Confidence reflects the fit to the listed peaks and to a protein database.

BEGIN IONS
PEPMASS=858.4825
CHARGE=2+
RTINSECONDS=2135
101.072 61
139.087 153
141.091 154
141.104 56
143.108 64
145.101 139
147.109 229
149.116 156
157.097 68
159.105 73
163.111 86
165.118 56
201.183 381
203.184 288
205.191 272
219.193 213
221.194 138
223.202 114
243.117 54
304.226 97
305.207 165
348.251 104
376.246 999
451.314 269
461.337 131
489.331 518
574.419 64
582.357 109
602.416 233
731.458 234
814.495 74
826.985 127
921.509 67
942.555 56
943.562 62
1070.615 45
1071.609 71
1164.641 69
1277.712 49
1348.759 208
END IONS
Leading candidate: (+304.21)-ALLEM(+15.99)QQMK(+304.21)
Probability correct: 0.98
PTMs: an iTRAQ 8-plex tag on the N-terminus, oxidation on M5 and an iTRAQ 8-plex tag on K9
Matched intensity: 47%
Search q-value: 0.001
Residues the ladder does not order: M5-Q7
Peaks accounted for:
mz,ion
101.072,Q immonium
348.251,a1+
376.246,b1+
451.314,y1+
461.337,a2+
489.331,b2+
574.419,a3+
582.357,y2+
602.416,b3+
731.458,b4+
814.495,b5-CH4SO+
921.509,y5-CH4SO+
942.555,b6-CH4SO+
943.562,b6-CH4SO+ iso1
1070.615,b7-CH4SO+

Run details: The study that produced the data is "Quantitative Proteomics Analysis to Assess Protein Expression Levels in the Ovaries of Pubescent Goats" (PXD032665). Source organism: Capra hircus. Sample conditions: strain: Anhui white goat; material: ovary; itraq mix: prepubertal and pubertal ovaries. The protease here was trypsin. Spectrometer: Q Exactive HF.